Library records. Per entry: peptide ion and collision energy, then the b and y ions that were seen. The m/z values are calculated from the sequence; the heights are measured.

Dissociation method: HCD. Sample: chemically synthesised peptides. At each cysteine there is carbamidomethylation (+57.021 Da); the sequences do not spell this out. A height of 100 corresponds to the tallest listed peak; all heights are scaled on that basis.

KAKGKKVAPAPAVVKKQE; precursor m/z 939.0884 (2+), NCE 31
200.1394 14 b2
276.1190 15 y2
328.2343 22 b3
385.2558 19 b4
404.2140 71 y3
490.3242 4 b10^2+
513.3508 38 b5
532.3090 53 y4
538.8506 4 b11^2+
574.3691 14 b12^2+
623.9033 56 b13^2+
631.3774 25 y5
641.4457 28 b6
673.4376 58 b14^2+
730.4457 6 y6
737.4850 34 b15^2+
740.5141 51 b7
775.4749 8 y15^2+
801.5325 100 b16^2+
811.5512 86 b8
839.5223 25 y16^2+
865.5618 85 b17^2+
875.0409 23 y17^2+
898.5356 24 y8
908.6040 4 b9
979.6411 34 b10
1066.6255 45 y10
1137.6626 40 y11
1147.7310 13 b12
1236.7311 26 y12
1246.7994 35 b13
1345.8678 48 b14
1364.8260 19 y13
1473.9628 33 b15
1549.9424 11 y15

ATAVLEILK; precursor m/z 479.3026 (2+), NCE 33
147.1128 27 y1
173.0921 58 b2
244.1292 7 b3
260.1969 34 y2
308.2074 2 y5^2+
343.1976 5 b4
357.7416 3 y6^2+
373.2809 29 y3
443.7840 1 y8^2+
456.2816 3 b5
502.3235 32 y4
615.4076 96 y5
714.4760 69 y6
785.5131 100 y7
886.5608 9 y8

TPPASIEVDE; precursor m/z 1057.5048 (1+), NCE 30
199.1077 57 b2
263.0874 9 y2
296.1605 28 b3
367.1976 62 b4
454.2296 48 b5
491.1984 7 y4
567.3137 61 b6
696.3563 100 b7
795.4247 70 b8
859.4044 42 y8
910.4517 26 b9
956.4571 87 y9